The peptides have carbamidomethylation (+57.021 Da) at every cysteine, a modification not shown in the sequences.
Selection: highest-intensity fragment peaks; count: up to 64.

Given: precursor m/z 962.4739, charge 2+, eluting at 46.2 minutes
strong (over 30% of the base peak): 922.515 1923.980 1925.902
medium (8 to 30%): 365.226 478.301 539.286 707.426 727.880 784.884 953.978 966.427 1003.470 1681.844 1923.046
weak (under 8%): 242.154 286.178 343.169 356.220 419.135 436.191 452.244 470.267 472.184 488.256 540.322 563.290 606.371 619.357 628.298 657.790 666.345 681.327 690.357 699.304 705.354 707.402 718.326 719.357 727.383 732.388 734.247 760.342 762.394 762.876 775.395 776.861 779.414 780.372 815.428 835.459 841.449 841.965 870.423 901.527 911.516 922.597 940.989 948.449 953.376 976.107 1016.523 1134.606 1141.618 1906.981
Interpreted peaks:
- b3, 356.220
- y3, 365.226
- b4-18, 452.244
- b4, 470.267
- y4, 478.301
- b5-18, 539.286
- y5, 606.371
- b6-18, 699.304
- y6, 707.402
- y13-17^2+, 719.357
- y14^2+, 784.884
- y7, 835.459
- y8, 922.515
- prec-17^2+, 953.978
- y15, 1681.844
- prec, 1923.980
Likeliest peptide: ELLNSCGDLSQTQIFAK 99%
Mods: only the fixed ones; Elemental formula: C82H134N22O29S; Calculated monoisotopic mass: 1922.9408 Da; Mass error: -3.9 ppm

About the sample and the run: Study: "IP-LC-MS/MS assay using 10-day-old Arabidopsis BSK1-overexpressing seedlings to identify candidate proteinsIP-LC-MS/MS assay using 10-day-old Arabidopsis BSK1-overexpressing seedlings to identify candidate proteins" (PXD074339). The biological material was derived from Arabidopsis thaliana. Experimental condition: material: seedlings; time: 10 days; extract: anti-GFP immunoprecipitation. Digest: trypsin. Acquisition details: instrument timsTOF Pro, fragmentation CID.